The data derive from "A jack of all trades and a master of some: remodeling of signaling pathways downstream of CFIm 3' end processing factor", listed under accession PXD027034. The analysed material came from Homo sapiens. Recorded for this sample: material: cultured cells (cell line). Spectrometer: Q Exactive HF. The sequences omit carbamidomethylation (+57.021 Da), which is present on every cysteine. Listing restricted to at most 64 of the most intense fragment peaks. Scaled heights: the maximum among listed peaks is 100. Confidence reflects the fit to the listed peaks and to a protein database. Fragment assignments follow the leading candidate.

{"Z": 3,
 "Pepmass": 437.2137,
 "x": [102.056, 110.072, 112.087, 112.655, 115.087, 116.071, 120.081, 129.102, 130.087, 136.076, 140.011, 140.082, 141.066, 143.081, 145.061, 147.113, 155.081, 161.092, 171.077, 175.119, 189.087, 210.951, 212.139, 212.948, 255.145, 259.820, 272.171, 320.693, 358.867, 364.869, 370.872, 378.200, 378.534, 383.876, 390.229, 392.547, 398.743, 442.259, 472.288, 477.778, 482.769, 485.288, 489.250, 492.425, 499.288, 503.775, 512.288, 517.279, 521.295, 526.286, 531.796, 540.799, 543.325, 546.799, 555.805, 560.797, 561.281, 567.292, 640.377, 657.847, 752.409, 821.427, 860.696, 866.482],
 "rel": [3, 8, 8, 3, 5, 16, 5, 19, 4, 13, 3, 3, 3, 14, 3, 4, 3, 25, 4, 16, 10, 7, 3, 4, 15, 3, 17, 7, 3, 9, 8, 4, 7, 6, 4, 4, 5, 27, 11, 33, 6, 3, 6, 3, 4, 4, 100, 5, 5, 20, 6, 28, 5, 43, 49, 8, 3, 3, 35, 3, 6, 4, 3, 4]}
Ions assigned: y1 (175.12), y2 (272.17), y4 (472.29), y5 (543.33), y6 (640.38), y6++ (320.69), y7++ (398.74), y8++ (442.26), y9++ (477.78), y10++ (561.28), b2 (189.09), y2-NH3 (255.15), y7-NH3++ (390.23), y8-NH3 (866.48), y10-H3PO4++ (512.29), y11-H3PO4++ (555.81), b2-H2O (171.08), a2 (161.09), Imm-R-NH3 (112.09)
Rank 1: TSS[Phospho]ASRPASLPR
Chance of being right: 95%
Modifications: phosphorylation on S3; Protein's organism: Homo sapiens; Precursor neutral mass: 1308.619 Da; Order taken from the database: T1-S2, S9-L10